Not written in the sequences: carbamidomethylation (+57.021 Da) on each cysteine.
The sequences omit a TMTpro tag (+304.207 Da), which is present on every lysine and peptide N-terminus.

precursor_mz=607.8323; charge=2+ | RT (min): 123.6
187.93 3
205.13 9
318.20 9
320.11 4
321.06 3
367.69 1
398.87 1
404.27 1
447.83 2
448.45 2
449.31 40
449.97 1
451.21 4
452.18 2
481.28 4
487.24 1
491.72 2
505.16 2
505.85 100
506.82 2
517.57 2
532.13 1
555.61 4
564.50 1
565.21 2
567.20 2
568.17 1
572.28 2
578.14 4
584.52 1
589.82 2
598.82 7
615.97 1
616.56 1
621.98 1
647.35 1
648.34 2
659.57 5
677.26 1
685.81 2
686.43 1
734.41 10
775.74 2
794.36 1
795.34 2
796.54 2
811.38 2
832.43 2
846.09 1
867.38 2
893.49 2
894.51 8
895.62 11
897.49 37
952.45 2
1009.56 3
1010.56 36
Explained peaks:
205.13: y(1)+
318.20: y(2)+
481.28: y(3)+
598.82: p-H2O++
734.41: b(4)+
897.49: b(5)+
1010.56: b(6)+
Proposed sequence: VQAMYIW
Confidence: 98%
Alternative assignments: none
Modified residues: only the fixed ones
Mass error: +0.9 ppm
Intensity explained: 31%
Cleavages seen: 3 of 6
Measured neutral mass: 1213.650 Da
Order not shown by the fragments: V1-M4

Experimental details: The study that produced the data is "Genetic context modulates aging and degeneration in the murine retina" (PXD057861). The sample was obtained from Mus musculus. The digest was prepared with trypsin. Acquired on Orbitrap Eclipse with CID. Fragments were measured at unit resolution, so match them within 0.5 m/z.